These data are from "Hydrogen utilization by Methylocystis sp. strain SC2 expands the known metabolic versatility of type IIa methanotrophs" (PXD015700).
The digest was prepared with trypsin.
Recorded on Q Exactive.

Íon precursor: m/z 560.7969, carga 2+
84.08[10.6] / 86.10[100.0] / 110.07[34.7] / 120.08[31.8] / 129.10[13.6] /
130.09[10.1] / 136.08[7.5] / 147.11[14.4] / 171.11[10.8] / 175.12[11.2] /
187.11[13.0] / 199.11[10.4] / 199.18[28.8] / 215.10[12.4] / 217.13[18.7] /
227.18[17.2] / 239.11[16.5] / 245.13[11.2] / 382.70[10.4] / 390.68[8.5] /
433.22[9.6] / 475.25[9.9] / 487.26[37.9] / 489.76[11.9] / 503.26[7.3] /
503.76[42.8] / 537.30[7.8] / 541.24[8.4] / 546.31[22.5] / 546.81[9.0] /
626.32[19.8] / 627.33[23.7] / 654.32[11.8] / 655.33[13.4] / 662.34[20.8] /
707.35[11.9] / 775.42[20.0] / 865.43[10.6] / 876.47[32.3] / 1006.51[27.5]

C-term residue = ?
Residue: lysine (K).

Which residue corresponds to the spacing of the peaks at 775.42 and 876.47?
The separation is 101.05, consistent with threonine (T) at residue mass 101.05.

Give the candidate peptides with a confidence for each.
FPTLGETVEK
Estimated probability: 0.99

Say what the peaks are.
| m/z | ion |
|---|---|
| 147.11 | y1 |
| 662.34 | y6 |
| 775.42 | y7 |
| 876.47 | y8 |
| 487.26 | y9^2+ |
| 245.13 | b2 |
| 129.10 | y1-H2O |
| 130.09 | y1-NH3 |
| 217.13 | a2 |
| 84.08 | imm(K-NH3) |
| 86.10 | imm(L/I) |
| 120.08 | imm(F) |

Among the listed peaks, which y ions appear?
y1, y6, y7, y8 and y9.

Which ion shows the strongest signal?
m/z 86.10: imm(L/I), the immonium ion of leucine or isoleucine.

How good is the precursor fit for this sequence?
The computed m/z is 560.7979; the error is therefore -1.7 ppm.